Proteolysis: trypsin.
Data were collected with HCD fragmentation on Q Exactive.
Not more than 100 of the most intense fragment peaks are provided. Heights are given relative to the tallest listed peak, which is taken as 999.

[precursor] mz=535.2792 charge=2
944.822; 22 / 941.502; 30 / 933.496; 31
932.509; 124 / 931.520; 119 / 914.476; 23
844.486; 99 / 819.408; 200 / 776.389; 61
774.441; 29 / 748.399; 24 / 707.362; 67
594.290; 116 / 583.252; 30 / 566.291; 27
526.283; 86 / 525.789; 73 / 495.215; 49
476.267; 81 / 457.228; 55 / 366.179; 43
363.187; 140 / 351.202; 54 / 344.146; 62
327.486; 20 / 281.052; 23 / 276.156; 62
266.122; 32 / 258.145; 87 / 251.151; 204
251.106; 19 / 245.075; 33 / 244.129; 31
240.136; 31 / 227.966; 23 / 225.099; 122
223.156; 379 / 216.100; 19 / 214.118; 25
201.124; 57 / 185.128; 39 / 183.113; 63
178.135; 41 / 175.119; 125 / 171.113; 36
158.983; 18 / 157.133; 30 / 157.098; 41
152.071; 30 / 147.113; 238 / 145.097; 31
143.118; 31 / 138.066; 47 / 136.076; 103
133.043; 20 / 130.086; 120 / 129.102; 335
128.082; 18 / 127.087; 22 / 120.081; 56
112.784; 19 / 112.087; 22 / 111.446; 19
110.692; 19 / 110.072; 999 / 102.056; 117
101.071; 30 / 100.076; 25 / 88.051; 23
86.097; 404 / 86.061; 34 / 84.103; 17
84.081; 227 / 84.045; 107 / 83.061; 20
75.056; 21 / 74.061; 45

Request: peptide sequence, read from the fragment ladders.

The precursor ion at m/z 535.2792 carries charge 2+, so its neutral mass is 1068.544 Da.

y series, C-terminal residue first, counted from water plus a proton (19.018):
y1 147.113: +128.095 = K
y2 276.156: +129.043 = E
y3 363.187: +87.031 = S
y4 476.267: +113.080 = L/I
y? 819.408: +343.141 = residues not identified by this step
y? 932.509: +113.101 = L/I
MH+ minus the last y ion: 137.04 = H

b ions in order from the N-terminus, measured from a proton (1.007):
b2 251.151: +250.144 = a gap that could be H + L/I
b3 366.179: +115.028 = D
b4 495.215: +129.036 = E
b5 594.290: +99.075 = V
b6 707.362: +113.072 = L/I
Subtracting water and the last b ion from MH+: 344.18 = residues not identified by this step

Spectrum assigned to HIDEVLSEK (calc. 1068.545 Da). Note that the steps do not separate L from I.

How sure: 99%
Identified fragments: 147.11: y1, 276.16: y2, 363.19: y3, 476.27: y4, 819.41: y7, 932.51: y8, 251.15: b2, 366.18: b3, 495.22: b4, 594.29: b5, 707.36: b6, 129.10: y1-H2O, 130.09: y1-NH3, 258.15: y2-H2O, 914.48: y8-H2O, 776.39: b7-H2O, 223.16: a2, 566.29: a5, 526.28: p-H2O(2+), 183.11: LS-H2O internal, 201.12: LS internal, 245.08: DE internal, 344.15: DEV internal, 457.23: IDEV internal, 84.05: imm E-H2O, 84.08: imm K-NH3, 86.10: imm L/I, 102.06: imm E, 110.07: imm H